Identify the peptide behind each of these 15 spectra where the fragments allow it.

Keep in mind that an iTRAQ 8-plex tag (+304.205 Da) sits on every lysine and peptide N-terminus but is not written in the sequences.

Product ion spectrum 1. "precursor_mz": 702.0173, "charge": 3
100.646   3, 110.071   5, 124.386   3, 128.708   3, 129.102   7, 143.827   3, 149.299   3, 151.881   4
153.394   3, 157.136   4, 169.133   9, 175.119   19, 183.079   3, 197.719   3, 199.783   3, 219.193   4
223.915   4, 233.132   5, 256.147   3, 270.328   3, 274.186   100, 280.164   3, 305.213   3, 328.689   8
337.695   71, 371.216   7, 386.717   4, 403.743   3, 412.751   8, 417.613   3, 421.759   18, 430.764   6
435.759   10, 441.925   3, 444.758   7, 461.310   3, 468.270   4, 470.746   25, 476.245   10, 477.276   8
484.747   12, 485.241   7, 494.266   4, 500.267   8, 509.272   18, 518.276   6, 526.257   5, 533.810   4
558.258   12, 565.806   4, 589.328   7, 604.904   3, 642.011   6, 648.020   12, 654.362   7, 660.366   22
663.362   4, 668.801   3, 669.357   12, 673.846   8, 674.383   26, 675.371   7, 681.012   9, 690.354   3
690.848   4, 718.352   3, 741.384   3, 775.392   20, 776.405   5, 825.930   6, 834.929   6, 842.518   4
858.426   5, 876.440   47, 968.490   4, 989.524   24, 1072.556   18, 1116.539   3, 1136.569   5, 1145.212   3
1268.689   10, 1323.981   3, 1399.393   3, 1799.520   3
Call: RGSS[Phospho]PVM[Oxidation]ITDALSDVR, highly likely or RGS[Phospho]SPVM[Oxidation]ITDALSDVR, less likely
Positional isomers that this scan does not fully resolve.
Modified residues: phosphorylation on S4 and oxidation on M7; Molecular formula: C77[13C]7H147N25[15N]O32PS; Precursor error: -1.8 ppm; Cleavages seen: 11 of 15; Species: Phaeodactylum tricornutum
Assigned peaks for the first candidate: 175.119 [y1], 274.186 [y2], 476.245 [y4], 589.328 [y5], 660.366 [y6], 775.392 [y7], 876.440 [y8], 989.524 [y9], 1136.569 [y10], 461.310 [b1], 968.490 [b6], 484.747 [b6 2+], 558.258 [b7 2+], 858.426 [b13 2+], 1072.556 [y10-CH4SO], 1268.689 [y12-CH4SO], 674.383 [b4-H3PO4], 337.695 [b4-H3PO4 2+], 435.759 [b6-H3PO4 2+], 509.272 [b7-H3PO4 2+], 673.846 [b10-H3PO4 2+], 669.357 [p-H3PO4 3+], 305.213 [intact tag]

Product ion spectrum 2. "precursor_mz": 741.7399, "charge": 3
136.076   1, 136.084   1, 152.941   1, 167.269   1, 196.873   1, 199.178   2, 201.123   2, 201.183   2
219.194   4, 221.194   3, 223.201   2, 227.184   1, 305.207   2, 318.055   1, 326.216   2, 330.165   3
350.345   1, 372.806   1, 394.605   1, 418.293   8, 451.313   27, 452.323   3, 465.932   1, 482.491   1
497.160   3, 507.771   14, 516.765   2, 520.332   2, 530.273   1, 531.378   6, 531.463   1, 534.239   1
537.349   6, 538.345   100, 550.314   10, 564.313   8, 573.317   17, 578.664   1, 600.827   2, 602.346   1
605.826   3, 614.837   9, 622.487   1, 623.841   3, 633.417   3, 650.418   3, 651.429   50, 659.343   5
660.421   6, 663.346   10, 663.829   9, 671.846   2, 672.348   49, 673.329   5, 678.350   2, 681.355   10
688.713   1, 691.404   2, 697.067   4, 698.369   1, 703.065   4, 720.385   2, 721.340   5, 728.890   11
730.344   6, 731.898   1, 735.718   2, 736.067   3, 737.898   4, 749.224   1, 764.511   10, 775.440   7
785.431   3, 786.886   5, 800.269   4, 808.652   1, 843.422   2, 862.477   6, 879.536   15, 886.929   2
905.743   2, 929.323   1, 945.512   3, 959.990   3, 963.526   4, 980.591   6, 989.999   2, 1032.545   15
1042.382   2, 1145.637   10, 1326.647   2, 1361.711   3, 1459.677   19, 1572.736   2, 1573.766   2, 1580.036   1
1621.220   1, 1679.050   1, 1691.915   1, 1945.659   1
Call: LLEDSTS[Phospho]LTDLLSK, highly likely
Modified residues: phosphorylation on S7; Molecular formula: C80[13C]14H164N21[15N]2O35P; Precursor error: +3.2 ppm; Cleavages seen: 12 of 13; Species: Phaeodactylum tricornutum
Assigned peaks: 451.313 [y1], 538.345 [y2], 651.429 [y3], 326.216 [y3 2+], 764.511 [y4], 879.536 [y5], 980.591 [y6], 1361.711 [y9], 681.355 [y9 2+], 418.293 [b1], 531.378 [b2], 660.421 [b3], 775.440 [b4], 862.477 [b5], 963.526 [b6], 1459.677 [b10], 1572.736 [b11], 520.332 [y2-H2O], 633.417 [y3-H2O], 672.348 [y9-H2O 2+], 945.512 [b6-H2O], 1032.545 [b7-H3PO4], 1145.637 [b8-H3PO4], 1326.647 [b9-H2O], 735.718 [p-H2O 3+], 736.067 [p-NH3 3+], 201.123 [int. LS], 330.165 [int. LTD], 497.160 [int. S[Phospho]LTD]

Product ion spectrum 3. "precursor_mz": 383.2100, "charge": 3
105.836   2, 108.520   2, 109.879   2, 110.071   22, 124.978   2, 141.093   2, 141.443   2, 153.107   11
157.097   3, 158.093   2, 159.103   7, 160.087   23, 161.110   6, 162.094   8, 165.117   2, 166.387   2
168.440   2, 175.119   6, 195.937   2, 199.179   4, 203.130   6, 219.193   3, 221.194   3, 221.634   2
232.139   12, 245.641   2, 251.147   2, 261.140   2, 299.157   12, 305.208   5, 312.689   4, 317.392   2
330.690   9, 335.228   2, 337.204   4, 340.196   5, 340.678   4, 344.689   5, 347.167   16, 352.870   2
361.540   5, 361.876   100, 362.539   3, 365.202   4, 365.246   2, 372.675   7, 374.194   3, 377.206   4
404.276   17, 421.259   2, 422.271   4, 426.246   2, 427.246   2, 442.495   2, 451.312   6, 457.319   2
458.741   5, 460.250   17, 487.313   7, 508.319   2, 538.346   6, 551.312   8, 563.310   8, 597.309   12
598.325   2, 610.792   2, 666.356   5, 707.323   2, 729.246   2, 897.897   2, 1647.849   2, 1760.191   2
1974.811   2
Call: VM[Oxidation]HLDGR, almost certain
Modified residues: oxidation on M2; Molecular formula: C41[13C]7H82N15[15N]O14S; Precursor error: -3.5 ppm; Cleavages seen: 6 of 6; Species: Phaeodactylum tricornutum
Assigned peaks: 175.119 [y1], 232.139 [y2], 347.167 [y3], 460.250 [y4], 597.309 [y5], 299.157 [y5 2+], 372.675 [y6 2+], 404.276 [b1], 551.312 [b2], 344.689 [b3 2+], 458.741 [b5 2+], 158.093 [y1-NH3], 340.678 [y6-CH4SO 2+], 487.313 [b2-CH4SO], 361.876 [p-CH4SO 3+], 377.206 [p-H2O 3+], 110.071 [immonium H], 305.208 [intact tag]

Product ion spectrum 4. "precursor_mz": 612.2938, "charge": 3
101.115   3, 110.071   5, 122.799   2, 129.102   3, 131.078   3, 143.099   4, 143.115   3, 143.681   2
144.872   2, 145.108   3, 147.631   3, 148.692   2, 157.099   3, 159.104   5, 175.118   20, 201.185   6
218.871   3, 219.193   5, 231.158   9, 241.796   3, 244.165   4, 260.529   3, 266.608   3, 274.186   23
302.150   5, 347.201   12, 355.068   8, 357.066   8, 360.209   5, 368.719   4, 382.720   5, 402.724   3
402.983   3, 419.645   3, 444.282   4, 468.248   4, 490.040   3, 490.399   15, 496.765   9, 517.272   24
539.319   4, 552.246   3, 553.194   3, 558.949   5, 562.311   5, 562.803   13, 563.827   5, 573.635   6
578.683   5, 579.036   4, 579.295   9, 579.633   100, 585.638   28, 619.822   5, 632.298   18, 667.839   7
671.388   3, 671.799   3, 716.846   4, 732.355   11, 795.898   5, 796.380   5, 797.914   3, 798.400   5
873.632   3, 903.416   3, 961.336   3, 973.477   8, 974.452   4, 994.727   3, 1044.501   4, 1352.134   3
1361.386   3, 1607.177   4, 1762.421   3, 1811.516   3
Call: RYS[Phospho]AGGGGLDGGEVR, almost certain
Modified residues: phosphorylation on S3; Molecular formula: C66[13C]7H120N24[15N]O28P; Precursor error: -4.5 ppm; Cleavages seen: 7 of 14; Species: Phaeodactylum tricornutum
Assigned peaks: 175.118 [y1], 274.186 [y2], 517.272 [y5], 632.298 [y6], 973.477 [y11], 1044.501 [y12], 231.158 [b1 2+], 347.201 [b3-H3PO4 2+], 382.720 [b4-H3PO4 2+], 468.248 [b7-H3PO4 2+], 496.765 [b8-H3PO4 2+], 667.839 [b12-H3PO4 2+], 732.355 [b13-H3PO4 2+], 579.633 [p-H3PO4 3+]

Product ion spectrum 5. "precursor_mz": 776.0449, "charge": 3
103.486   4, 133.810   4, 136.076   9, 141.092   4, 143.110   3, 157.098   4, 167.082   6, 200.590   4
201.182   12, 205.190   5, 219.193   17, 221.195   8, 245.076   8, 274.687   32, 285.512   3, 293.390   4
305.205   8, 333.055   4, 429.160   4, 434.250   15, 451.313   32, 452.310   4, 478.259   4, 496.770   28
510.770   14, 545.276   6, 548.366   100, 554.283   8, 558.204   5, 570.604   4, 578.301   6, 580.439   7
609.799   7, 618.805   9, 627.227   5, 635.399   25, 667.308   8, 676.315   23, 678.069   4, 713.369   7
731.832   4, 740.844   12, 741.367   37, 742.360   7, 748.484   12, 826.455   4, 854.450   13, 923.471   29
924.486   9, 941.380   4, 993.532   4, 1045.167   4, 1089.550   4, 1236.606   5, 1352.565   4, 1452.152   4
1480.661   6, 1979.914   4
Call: ESGYIS[Phospho]PSEDELSPK, highly likely or ESGYISPS[Phospho]EDELSPK, less likely
Positional isomers that this scan does not fully resolve.
Modified residues: phosphorylation on S6; Molecular formula: C84[13C]14H157N22[15N]2O38P; Precursor error: -4.7 ppm; Cleavages seen: 8 of 14; Species: Phaeodactylum tricornutum
Assigned peaks for the first candidate: 451.313 [y1], 548.366 [y2], 274.687 [y2 2+], 635.399 [y3], 748.484 [y4], 434.250 [b1], 578.301 [b3], 741.367 [b4], 854.450 [b5], 923.471 [b6-H3PO4], 1236.606 [b9-H3PO4], 1480.661 [b11-H3PO4], 713.369 [a4], 826.455 [a5], 245.076 [int. ED], 429.160 [int. PSED], 558.204 [int. PSEDE], 136.076 [immonium Y]

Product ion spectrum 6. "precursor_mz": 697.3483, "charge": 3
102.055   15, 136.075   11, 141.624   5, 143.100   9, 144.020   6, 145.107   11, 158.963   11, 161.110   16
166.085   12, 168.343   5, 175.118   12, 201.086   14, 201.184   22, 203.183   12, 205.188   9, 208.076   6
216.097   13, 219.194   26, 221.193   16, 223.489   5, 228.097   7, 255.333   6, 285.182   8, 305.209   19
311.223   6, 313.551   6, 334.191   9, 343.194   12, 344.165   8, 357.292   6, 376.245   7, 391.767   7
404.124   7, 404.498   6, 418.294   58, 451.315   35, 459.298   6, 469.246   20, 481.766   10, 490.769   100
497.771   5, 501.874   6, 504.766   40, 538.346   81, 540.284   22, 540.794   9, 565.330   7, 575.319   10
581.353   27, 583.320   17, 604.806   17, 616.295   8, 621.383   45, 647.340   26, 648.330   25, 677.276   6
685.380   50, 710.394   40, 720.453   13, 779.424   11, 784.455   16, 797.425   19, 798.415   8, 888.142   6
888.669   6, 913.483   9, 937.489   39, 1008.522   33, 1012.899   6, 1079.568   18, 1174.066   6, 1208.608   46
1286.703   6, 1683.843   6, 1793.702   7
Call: IYESAS[Phospho]AAEVM[Oxidation]SK, almost certain
Modified residues: phosphorylation on S6 and oxidation on M11; Molecular formula: C73[13C]14H145N20[15N]2O32PS; Precursor error: -1.6 ppm; Cleavages seen: 9 of 12; Species: Phaeodactylum tricornutum
Assigned peaks: 451.315 [y1], 538.346 [y2], 685.380 [y3], 343.194 [y3 2+], 784.455 [y4], 913.483 [y5], 418.294 [b1], 581.353 [b2], 710.394 [b3], 797.425 [b4], 621.383 [y3-CH4SO], 334.191 [y3-H2O 2+], 720.453 [y4-CH4SO], 779.424 [b4-H2O], 937.489 [b6-H3PO4], 1008.522 [b7-H3PO4], 1079.568 [b8-H3PO4], 1208.608 [b9-H3PO4], 201.086 [int. AE], 102.055 [immonium E], 136.075 [immonium Y], 305.209 [intact tag]

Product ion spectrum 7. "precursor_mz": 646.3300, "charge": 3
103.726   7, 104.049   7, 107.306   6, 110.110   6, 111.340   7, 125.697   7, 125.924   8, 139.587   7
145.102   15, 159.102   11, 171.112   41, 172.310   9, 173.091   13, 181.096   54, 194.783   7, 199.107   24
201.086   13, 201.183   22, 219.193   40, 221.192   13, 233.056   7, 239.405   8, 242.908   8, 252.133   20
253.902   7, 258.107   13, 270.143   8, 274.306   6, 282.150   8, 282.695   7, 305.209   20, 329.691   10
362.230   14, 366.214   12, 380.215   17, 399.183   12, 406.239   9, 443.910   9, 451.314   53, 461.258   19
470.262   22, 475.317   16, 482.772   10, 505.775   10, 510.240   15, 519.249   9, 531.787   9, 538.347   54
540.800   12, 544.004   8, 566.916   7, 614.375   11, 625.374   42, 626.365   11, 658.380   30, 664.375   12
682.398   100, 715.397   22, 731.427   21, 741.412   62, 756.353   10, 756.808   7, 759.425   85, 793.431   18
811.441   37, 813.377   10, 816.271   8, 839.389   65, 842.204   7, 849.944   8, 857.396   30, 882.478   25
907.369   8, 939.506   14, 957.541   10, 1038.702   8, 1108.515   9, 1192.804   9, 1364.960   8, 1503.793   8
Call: GIS[Phospho]GGTPTAEGSSK, almost certain
Modified residues: phosphorylation on S3; Molecular formula: C64[13C]14H134N21[15N]2O31P; Precursor error: -4.2 ppm; Cleavages seen: 10 of 13; Species: Phaeodactylum tricornutum
Assigned peaks: 451.314 [y1], 538.347 [y2], 625.374 [y3], 682.398 [y4], 811.441 [y5], 882.478 [y6], 540.800 [y8 2+], 362.230 [b1], 475.317 [b2], 756.353 [b5], 857.396 [b6], 793.431 [y5-H2O], 531.787 [y8-H2O 2+], 658.380 [b5-H3PO4], 759.425 [b6-H3PO4], 839.389 [b6-H2O], 1108.515 [b9-H2O], 171.112 [int. TP-CO], 173.091 [int. TA], 181.096 [int. TP-H2O], 199.107 [int. TP], 201.086 [int. AE], 252.133 [int. PTA-H2O], 258.107 [int. AEG], 270.143 [int. PTA], 399.183 [int. PTAE], 305.209 [intact tag]

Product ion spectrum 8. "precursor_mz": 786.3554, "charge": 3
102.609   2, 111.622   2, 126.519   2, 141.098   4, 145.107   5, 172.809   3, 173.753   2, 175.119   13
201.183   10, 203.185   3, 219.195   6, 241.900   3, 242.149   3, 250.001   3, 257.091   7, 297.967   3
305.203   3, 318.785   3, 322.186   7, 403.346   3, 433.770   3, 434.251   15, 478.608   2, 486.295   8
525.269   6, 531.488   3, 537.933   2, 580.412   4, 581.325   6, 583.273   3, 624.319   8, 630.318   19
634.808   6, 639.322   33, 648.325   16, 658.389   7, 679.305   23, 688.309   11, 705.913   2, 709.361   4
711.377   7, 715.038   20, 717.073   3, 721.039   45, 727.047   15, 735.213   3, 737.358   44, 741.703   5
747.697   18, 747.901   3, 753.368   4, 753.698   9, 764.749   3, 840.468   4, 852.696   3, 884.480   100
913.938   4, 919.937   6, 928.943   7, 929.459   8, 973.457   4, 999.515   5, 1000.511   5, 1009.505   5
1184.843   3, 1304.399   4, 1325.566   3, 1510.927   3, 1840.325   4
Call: EFS[Phospho]SSRS[Phospho]LDPEATPITR, less likely or EFS[Phospho]SS[Phospho]RSLDPEATPITR, less likely or EFS[Phospho]S[Phospho]SRSLDPEATPITR, less likely or EFSS[Phospho]SRS[Phospho]LDPEATPITR, less likely
Positional isomers that this scan does not fully resolve.
Assigned peaks for the first candidate: 175.119 [y1], 486.295 [y4], 658.389 [y6], 884.480 [y8], 999.515 [y9], 434.251 [b1], 581.325 [b2], 753.368 [y13-NH3 2+], 688.309 [b9-H3PO4 2+], 753.698 [p-H3PO4 3+], 1000.511 [y9 isotope]

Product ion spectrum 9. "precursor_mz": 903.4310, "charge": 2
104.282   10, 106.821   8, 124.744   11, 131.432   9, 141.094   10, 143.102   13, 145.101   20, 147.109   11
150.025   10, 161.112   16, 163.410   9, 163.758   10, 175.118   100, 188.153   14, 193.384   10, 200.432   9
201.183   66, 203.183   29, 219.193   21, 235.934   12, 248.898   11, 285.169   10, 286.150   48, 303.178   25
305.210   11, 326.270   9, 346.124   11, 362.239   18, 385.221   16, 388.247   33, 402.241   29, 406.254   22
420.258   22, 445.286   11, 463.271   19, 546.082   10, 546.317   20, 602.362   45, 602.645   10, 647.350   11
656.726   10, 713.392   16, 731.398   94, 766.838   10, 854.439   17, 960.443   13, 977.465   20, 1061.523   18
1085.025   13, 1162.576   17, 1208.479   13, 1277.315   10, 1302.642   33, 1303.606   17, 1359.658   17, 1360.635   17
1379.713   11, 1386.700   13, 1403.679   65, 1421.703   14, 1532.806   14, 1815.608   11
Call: TGT[Phospho]TTNDETVVQR, highly likely
Modified residues: phosphorylation on T3; Molecular formula: C63[13C]7H121N21[15N]O31P; Precursor error: -2.0 ppm; Cleavages seen: 9 of 12; Species: Phaeodactylum tricornutum
Assigned peaks: 175.118 [y1], 303.178 [y2], 402.241 [y3], 602.362 [y5], 731.398 [y6], 1061.523 [y9], 1162.576 [y10], 406.254 [b1], 960.443 [b6], 285.169 [y2-H2O], 286.150 [y2-NH3], 385.221 [y3-NH3], 713.392 [y6-H2O], 1302.642 [y12-H3PO4], 546.317 [b3-H3PO4], 977.465 [b7-H3PO4], 854.439 [p-H3PO4 2+], 346.124 [int. DET], 305.210 [intact tag]

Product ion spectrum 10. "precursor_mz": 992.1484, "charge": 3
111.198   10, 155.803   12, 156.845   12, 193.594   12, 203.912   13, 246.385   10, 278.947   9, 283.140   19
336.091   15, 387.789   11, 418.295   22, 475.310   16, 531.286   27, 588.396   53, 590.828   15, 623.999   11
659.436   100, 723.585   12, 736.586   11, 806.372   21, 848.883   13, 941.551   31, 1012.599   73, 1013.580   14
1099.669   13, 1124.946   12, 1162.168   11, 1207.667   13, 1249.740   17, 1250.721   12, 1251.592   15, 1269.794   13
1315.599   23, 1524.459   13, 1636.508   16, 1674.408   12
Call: LGLAPGQAPAS[Phospho]PSGASTSYAGM[Oxidation]APTSAR, more likely than not or LGLAPGQAPASPS[Phospho]GASTSYAGM[Oxidation]APTSAR, less likely
Positional isomers that this scan does not fully resolve.
Assigned peaks for the first candidate: 531.286 [y5], 806.372 [y8], 1315.599 [y13], 418.295 [b1], 475.310 [b2], 588.396 [b3], 659.436 [b4], 941.551 [b7], 1012.599 [b8], 1251.592 [y13-CH4SO], 848.883 [y18-H3PO4 2+], 283.140 [int. PGQ], 336.091 [int. PAS[Phospho]]

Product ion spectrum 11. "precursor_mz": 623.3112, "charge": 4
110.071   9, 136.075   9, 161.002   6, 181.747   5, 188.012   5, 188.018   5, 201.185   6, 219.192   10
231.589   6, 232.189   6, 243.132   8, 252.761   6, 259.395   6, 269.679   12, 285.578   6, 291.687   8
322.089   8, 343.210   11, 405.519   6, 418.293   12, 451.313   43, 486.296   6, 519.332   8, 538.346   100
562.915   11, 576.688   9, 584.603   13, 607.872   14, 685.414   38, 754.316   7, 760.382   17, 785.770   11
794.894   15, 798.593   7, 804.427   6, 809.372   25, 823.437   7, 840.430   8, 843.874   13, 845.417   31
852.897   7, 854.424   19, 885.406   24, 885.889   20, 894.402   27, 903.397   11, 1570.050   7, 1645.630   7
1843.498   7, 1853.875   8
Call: LTS[Phospho]TDSDRVSGNSTFSK, about even or LTST[Phospho]DSDRVSGNSTFSK, less likely or LTSTDSDRVS[Phospho]GNSTFSK, less likely or LTSTDS[Phospho]DRVSGNSTFSK, less likely
Positional isomers that this scan does not fully resolve.
Species: Phaeodactylum tricornutum
Assigned peaks for the first candidate: 451.313 [y1], 538.346 [y2], 269.679 [y2 2+], 685.414 [y3], 343.210 [y3 2+], 794.894 [y12 2+], 418.293 [b1], 519.332 [b2], 809.372 [b12 2+], 852.897 [b13 2+], 903.397 [b14 2+], 804.427 [b5-H3PO4], 760.382 [b12-H3PO4 2+], 843.874 [b13-H2O 2+], 854.424 [b14-H3PO4 2+], 894.402 [b14-H2O 2+]

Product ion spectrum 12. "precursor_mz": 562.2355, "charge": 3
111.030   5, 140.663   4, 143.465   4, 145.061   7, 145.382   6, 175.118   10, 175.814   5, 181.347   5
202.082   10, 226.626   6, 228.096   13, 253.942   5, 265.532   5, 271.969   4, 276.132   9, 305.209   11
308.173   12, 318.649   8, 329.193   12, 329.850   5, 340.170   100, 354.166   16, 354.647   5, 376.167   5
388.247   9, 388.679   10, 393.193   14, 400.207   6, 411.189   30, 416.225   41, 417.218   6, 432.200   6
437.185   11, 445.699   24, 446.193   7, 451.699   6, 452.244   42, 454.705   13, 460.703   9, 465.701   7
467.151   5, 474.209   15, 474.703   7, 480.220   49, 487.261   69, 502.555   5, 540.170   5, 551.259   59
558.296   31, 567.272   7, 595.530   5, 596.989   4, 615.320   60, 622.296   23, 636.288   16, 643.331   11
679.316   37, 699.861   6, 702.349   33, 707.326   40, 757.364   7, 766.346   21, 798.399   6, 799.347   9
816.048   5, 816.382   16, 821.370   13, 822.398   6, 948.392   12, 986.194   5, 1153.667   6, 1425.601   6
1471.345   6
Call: M[Oxidation]DS[Phospho]ANSGAASAM[Oxidation]R, almost certain
Modified residues: oxidation on M1, phosphorylation on S3 and oxidation on M12; Molecular formula: C54[13C]7H106N20[15N]O28PS2; Precursor error: -3.2 ppm; Cleavages seen: 9 of 12; Species: Phaeodactylum tricornutum
Assigned peaks: 175.118 [y1], 393.193 [y3], 480.220 [y4], 551.259 [y5], 276.132 [y5 2+], 622.296 [y6], 679.316 [y7], 766.346 [y8], 452.244 [b1], 567.272 [b2], 329.193 [y3-CH4SO], 376.167 [y3-NH3], 416.225 [y4-CH4SO], 487.261 [y5-CH4SO], 558.296 [y6-CH4SO], 615.320 [y7-CH4SO], 702.349 [y8-CH4SO], 636.288 [b3-H3PO4], 707.326 [b4-H3PO4], 821.370 [b5-H3PO4], 305.209 [intact tag]

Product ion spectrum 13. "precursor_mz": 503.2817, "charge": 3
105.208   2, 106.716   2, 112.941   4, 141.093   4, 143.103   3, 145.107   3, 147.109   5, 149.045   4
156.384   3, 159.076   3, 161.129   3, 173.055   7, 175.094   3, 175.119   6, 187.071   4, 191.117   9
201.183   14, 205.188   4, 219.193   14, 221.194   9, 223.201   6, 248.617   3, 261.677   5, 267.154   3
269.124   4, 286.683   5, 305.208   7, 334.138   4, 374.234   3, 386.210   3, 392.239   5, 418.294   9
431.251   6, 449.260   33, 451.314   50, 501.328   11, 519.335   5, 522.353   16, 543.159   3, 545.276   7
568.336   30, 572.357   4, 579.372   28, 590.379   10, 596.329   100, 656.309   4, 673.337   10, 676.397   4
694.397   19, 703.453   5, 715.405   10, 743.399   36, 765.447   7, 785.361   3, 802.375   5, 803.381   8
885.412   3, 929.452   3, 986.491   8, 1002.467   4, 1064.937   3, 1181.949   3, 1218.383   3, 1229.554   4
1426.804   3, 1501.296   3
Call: SGFFADGAK, almost certain
Modified residues: only the fixed ones; Molecular formula: C55[13C]14H106N16[15N]2O19; Precursor error: -3.9 ppm; Cleavages seen: 8 of 8; Species: Phaeodactylum tricornutum
Assigned peaks: 451.314 [y1], 522.353 [y2], 261.677 [y2 2+], 579.372 [y3], 694.397 [y4], 765.447 [y5], 392.239 [b1], 449.260 [b2], 596.329 [b3], 743.399 [b4], 929.452 [b6], 986.491 [b7], 676.397 [y4-H2O], 431.251 [b2-H2O], 568.336 [a3], 715.405 [a4], 159.076 [int. AD-CO], 173.055 [int. DG], 187.071 [int. AD], 334.138 [int. FAD], 305.208 [intact tag]

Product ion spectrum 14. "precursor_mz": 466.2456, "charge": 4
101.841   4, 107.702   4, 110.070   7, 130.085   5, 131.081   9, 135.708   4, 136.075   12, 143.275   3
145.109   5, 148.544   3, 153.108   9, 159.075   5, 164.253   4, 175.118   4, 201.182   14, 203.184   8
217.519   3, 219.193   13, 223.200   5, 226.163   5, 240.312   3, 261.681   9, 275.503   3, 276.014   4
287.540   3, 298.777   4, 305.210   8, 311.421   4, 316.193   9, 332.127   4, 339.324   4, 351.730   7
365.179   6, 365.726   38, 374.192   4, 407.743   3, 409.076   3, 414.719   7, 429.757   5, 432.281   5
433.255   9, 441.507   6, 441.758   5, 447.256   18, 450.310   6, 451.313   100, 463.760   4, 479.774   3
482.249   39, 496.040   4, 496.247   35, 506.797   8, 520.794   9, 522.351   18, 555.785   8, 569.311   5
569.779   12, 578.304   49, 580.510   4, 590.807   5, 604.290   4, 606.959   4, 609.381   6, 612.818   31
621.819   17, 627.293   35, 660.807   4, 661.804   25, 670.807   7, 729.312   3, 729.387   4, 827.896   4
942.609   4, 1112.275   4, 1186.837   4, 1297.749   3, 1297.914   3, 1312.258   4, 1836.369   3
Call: RTS[Phospho]VYFDSAK, more likely than not or RT[Phospho]SVYFDSAK, less likely
Positional isomers that this scan does not fully resolve.
Species: Phaeodactylum tricornutum
Assigned peaks for the first candidate: 451.313 [y1], 226.163 [y1 2+], 522.351 [y2], 261.681 [y2 2+], 609.381 [y3], 365.179 [b3 2+], 414.719 [b4 2+], 496.247 [b5 2+], 569.779 [b6 2+], 627.293 [b7 2+], 670.807 [b8 2+], 316.193 [b3-H3PO4 2+], 365.726 [b4-H3PO4 2+], 447.256 [b5-H3PO4 2+], 520.794 [b6-H3PO4 2+], 578.304 [b7-H3PO4 2+], 621.819 [b8-H3PO4 2+], 661.804 [b8-H2O 2+], 441.758 [p-H3PO4 4+], 131.081 [int. SA-CO], 159.075 [int. SA], 136.075 [immonium Y], 305.210 [intact tag]

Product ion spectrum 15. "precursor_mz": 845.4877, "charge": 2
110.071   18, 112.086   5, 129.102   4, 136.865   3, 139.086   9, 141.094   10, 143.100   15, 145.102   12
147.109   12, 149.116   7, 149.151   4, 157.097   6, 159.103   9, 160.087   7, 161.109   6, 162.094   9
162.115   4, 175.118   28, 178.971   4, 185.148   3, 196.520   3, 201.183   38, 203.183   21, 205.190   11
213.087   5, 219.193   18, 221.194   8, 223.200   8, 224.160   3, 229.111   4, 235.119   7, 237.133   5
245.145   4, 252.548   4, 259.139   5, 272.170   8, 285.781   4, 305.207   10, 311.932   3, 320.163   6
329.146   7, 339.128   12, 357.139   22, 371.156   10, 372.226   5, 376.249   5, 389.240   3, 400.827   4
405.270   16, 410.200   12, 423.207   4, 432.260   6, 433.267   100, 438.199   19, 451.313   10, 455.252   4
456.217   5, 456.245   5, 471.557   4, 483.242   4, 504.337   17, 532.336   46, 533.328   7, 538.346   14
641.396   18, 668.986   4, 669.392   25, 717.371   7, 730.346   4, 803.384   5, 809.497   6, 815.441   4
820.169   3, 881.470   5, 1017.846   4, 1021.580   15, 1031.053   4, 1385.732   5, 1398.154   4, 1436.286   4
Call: QVHPDTGISK, almost certain
Modified residues: only the fixed ones; Molecular formula: C60[13C]14H124N20[15N]2O22; Precursor error: -3.7 ppm; Cleavages seen: 6 of 9; Species: Phaeodactylum tricornutum
Assigned peaks: 451.313 [y1], 538.346 [y2], 809.497 [y5], 1021.580 [y7], 433.267 [b1], 532.336 [b2], 669.392 [b3], 881.470 [b5], 405.270 [a1], 504.337 [a2], 641.396 [a3], 371.156 [int. PDTG], 110.071 [immonium H]

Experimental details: Organism: Phaeodactylum tricornutum. The digesting enzyme was trypsin. Source instrument: LTQ Orbitrap Velos.